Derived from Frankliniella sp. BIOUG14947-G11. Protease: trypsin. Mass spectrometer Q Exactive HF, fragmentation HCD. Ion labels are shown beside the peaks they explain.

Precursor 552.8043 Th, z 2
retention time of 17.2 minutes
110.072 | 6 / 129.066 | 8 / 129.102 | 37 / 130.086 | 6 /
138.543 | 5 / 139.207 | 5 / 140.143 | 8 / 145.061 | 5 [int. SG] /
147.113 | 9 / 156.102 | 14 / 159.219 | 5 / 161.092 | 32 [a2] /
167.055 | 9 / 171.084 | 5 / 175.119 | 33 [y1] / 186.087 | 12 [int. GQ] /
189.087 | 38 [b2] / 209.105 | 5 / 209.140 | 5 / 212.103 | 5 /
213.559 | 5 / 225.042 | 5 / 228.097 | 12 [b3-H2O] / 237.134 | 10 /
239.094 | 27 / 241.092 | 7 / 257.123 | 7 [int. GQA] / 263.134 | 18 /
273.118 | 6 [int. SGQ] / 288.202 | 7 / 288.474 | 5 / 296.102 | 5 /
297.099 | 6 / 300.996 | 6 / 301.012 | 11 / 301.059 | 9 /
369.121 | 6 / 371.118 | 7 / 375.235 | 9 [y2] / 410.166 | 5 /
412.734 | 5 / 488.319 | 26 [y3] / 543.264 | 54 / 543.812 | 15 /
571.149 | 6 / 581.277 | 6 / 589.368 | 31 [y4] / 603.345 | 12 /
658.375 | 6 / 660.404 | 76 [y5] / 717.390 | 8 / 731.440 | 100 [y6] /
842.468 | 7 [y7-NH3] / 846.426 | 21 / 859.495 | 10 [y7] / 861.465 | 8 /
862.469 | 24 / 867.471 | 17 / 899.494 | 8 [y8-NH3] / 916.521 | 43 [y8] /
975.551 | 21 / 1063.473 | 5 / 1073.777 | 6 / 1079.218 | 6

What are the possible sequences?
TSGQAATLK[+72.0211]R
Posterior probability: 90%

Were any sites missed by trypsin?
There are none.

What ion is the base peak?
That's y6 at m/z 731.440, in other words the last 6 residues (AATLKR), charge 1+.